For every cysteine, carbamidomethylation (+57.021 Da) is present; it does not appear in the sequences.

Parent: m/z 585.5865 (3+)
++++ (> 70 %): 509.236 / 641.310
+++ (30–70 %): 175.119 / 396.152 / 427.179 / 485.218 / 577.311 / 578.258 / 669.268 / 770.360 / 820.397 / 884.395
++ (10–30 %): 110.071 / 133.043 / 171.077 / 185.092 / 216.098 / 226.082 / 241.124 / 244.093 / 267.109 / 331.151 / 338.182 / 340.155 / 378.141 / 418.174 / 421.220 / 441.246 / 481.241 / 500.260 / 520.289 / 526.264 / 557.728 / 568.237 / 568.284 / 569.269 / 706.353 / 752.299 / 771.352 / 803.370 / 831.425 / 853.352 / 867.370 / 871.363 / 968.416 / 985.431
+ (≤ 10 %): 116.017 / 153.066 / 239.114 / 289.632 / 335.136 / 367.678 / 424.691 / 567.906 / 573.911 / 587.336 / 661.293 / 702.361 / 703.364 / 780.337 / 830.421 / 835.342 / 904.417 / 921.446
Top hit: HEEICTTNEGVM(ox)YR
Posterior probability: 99%
Modifications: oxidation on M12
Chemical formula: C71H111N21O27S2
Precursor error: -1.3 ppm
Bond coverage: 9 of 13
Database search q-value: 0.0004
Protein match: Fibronectin (FN1, P02751)
Protein positions: 466-479
Observed mass: 1753.738 Da
Specificity: one end was not made by the enzyme
Residues whose order the peaks leave open: H1-E2, N8-E9, G10-V11
Fragment matches:
* 175.119 = y1
* 338.182 = y2
* 485.218 = y3
* 641.310 = y5
* 884.395 = y7
* 267.109 = b2
* 396.152 = b3
* 509.236 = b4
* 669.268 = b5
* 335.136 = b5²⁺
* 871.363 = b7
* 557.728 = b9²⁺
* 421.220 = y3-CH4SO
* 520.289 = y4-CH4SO
* 577.311 = y5-CH4SO
* 706.353 = y6-CH4SO
* 820.397 = y7-CH4SO
* 867.370 = y7-NH3
* 921.446 = y8-CH4SO
* 968.416 = y8-NH3
* 378.141 = b3-H2O
* 752.299 = b6-H2O
* 853.352 = b7-H2O
* 427.179 = b7-H2O²⁺
* 239.114 = a2
* 481.241 = a4
* 216.098 = internal-TN
* 226.082 = internal-NE-H2O
* 244.093 = internal-NE
* 110.071 = imm. H
* 133.043 = imm. C(cam)

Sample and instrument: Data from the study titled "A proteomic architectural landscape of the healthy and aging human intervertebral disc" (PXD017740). The sample was obtained from Homo sapiens. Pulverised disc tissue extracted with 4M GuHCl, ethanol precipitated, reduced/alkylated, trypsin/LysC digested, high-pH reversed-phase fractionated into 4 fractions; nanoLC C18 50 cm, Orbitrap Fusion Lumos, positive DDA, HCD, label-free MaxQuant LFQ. The protease used was trypsin. Instrument and fragmentation method: Orbitrap Fusion Lumos, HCD.